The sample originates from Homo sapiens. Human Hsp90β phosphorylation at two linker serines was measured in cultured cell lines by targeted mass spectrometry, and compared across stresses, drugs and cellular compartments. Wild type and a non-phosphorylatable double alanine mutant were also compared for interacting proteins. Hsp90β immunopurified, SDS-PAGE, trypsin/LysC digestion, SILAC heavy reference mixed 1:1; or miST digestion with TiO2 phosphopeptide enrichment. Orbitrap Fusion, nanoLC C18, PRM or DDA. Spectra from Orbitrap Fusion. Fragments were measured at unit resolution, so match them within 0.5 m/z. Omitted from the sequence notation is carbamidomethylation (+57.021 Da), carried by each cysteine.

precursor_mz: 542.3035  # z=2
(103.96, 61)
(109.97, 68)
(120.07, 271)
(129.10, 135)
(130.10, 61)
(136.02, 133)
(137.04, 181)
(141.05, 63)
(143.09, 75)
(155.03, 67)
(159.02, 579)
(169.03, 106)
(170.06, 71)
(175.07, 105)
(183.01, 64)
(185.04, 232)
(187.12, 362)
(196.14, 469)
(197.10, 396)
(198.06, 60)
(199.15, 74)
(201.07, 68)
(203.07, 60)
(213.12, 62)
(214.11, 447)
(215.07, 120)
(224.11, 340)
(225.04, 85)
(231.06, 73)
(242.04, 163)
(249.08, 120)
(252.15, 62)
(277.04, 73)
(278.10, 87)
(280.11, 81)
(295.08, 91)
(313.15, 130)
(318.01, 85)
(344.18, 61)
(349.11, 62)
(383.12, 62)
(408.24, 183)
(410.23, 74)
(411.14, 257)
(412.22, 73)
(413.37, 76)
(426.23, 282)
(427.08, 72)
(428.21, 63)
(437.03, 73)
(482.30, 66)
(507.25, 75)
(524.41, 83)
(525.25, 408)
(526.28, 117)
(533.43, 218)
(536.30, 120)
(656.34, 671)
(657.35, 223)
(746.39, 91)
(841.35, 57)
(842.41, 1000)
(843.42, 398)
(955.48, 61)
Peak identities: 185.04 is y1; 313.15 is y2; 426.23 is y3; 525.25 is y4; 656.34 is y5; 842.41 is y6; 955.48 is y7; 242.04 is b2; 428.21 is b3; 295.08 is y2-H2O; 408.24 is y3-H2O; 507.25 is y4-H2O; 224.11 is b2-H2O; 410.23 is b3-H2O; 411.14 is b3-NH3; 214.11 is a2; 533.43 is precursor-H2O++; 103.96 is Imm-M; 159.02 is Imm-W; 412.22 is b3-NH3 M+1; 427.08 is y3 M+1; 526.28 is y4 M+1; 657.35 is y5 M+1; 843.42 is y6 M+1
What it could be:
- QLWMVLQR[+10.0083] (secure, 99%)
Mods: a heavy SILAC label on R8 | Calculated mass: 1082.5934 Da | Share of listed intensity explained: 58% | Backbone bonds with an ion: 7 of 7 | Observed mass: 1082.592 Da